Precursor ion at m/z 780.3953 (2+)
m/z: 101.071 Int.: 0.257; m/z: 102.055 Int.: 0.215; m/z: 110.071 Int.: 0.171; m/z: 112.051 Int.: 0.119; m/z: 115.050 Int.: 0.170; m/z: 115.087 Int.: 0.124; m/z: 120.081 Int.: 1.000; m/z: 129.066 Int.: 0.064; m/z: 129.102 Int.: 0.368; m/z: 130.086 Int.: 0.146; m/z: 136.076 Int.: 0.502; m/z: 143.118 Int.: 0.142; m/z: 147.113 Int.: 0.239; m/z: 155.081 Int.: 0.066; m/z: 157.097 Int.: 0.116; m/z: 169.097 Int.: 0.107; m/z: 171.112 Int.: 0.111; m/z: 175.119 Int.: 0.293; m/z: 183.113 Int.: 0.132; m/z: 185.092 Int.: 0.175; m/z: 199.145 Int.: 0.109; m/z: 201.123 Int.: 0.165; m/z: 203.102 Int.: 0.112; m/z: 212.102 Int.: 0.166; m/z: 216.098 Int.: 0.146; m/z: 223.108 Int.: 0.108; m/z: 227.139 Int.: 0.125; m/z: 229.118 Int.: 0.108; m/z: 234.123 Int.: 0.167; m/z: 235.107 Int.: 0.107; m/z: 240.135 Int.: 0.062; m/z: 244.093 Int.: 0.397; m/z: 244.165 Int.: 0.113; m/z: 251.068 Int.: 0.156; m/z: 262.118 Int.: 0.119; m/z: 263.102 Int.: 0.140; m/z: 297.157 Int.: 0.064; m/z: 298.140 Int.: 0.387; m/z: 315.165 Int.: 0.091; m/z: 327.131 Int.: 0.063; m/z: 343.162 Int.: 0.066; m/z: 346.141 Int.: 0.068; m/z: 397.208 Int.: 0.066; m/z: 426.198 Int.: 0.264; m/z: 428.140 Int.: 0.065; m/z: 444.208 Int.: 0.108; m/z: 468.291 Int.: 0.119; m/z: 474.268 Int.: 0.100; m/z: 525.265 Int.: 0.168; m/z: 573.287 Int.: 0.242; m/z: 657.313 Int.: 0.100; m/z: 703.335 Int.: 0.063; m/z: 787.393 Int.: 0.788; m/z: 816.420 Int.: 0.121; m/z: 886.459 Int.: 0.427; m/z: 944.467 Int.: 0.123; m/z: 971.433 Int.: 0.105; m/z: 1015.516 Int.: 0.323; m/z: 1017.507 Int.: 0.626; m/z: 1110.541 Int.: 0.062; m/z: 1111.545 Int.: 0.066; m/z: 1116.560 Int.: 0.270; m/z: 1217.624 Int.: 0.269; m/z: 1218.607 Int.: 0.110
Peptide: GGEVTVMVPTDVAER
ID confidence: 90%
Theoretical neutral mass: 1558.7661 Da; Backbone bonds with an ion: 9 of 14; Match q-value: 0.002; Source protein: Uncharacterized protein (D9Q98_002023, A0A9D4TW23); Organism: Chlorella vulgaris; Measured neutral mass: 1558.776 Da; Order taken from the database: P9-D11, V12-E14
Assignments: 102.055 -> E immonium, 115.050 -> b2, 175.119 -> y1, 216.098 -> a3, 244.093 -> b3, 315.165 -> a4, 343.162 -> b4, 426.198 -> b5-18, 444.208 -> b5, 474.268 -> y4, 525.265 -> b6-18, 787.393 -> y7, 886.459 -> y8, 1017.507 -> y9, 1116.560 -> y10, 1217.624 -> y11

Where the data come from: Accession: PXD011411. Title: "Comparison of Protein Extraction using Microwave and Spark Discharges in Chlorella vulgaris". The specimen is from Chlorella vulgaris. Recorded for this sample: material: whole cells; treatment: spark discharge; extract: pellet; time: directly processed. Digestion enzyme: trypsin. These are HCD spectra acquired on Q Exactive.